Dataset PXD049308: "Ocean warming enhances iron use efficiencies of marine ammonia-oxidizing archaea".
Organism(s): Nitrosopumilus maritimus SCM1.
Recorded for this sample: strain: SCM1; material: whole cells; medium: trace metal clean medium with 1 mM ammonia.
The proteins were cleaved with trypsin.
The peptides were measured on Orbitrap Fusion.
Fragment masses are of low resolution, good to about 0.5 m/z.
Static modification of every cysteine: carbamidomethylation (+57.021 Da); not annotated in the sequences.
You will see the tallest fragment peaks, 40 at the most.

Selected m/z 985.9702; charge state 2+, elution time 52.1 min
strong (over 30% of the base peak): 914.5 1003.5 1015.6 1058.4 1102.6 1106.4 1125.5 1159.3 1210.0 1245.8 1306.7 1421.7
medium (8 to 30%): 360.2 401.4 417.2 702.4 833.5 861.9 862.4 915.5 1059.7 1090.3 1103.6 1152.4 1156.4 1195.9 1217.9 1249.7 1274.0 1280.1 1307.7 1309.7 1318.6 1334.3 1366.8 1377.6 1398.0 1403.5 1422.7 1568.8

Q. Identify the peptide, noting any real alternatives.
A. FTGPFDGFSTPDWDLIR
Confidence: secure
Other possibilities: none in contention

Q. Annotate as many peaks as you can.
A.
401.4 y3
702.4 y5
833.5 y14²⁺
861.9 y15²⁺
914.5 y7
915.5 y7+i
1015.6 y8
1102.6 y9
1103.6 y9+i
1249.7 y10
1306.7 y11
1307.7 y11+i
1421.7 y12
1422.7 y12+i
1568.8 y13

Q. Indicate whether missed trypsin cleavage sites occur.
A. None were missed.

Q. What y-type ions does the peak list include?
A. y3, y5, y7, y8, y9, y10, y11, y12, y13, y14 and y15.

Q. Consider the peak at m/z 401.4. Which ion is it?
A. It is y3 at m/z 401.4: the last 3 residues (LIR), charge 1+.

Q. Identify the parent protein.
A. Fructose-1,6-bisphosphate aldolase/phosphatase (fbp, A9A3J9), residues 302 to 318.